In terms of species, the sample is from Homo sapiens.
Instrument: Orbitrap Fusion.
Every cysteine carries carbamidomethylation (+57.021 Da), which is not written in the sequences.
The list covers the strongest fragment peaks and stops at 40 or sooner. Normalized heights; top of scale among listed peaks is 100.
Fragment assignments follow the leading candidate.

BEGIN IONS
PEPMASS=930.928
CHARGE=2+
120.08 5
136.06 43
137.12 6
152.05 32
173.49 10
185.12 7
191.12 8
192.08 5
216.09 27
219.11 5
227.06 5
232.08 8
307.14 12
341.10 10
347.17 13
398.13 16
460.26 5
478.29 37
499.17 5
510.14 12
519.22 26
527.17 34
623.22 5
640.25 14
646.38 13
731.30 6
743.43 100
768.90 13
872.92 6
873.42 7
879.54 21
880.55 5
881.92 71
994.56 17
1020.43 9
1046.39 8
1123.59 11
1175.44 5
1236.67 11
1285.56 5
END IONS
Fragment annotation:
743.43	y7
881.92	precursor-H3PO4²⁺
478.29	y4
527.17	b5-H3PO4
879.54	y8
994.56	y9
398.13	b4-H3PO4
640.25	b6-H3PO4
768.90	y14²⁺
646.38	y6
1123.59	y10
1236.67	y11
341.10	b3-H3PO4
1020.43	b9-H3PO4
185.12	y1
227.06	b2-H3PO4
880.55	y8 iso1
1285.56	b12-H3PO4
Sequences that fit:
* [Acetyl]-S[Phospho]DNGELEDK[Label:13C(6)15N(2)]PPAPPVR[Label:13C(6)15N(4)] (prob. 99%)
Modified residues: acetylation on the N-terminus, phosphorylation on S1, a heavy SILAC label on K9 and a heavy SILAC label on R16; Molecular formula: C63[13C]12H120N15[15N]6O31P; Theoretical neutral mass: 1859.8421 Da; Matched intensity: 60%; Protein: Serine/threonine-protein kinase PAK 2 (PAK2, Q13177); Organism: Homo sapiens; Neutral mass: 1859.841 Da; Order not fixed by the main ion series: S1-D2, N3-E5, P11-A12, P13-V15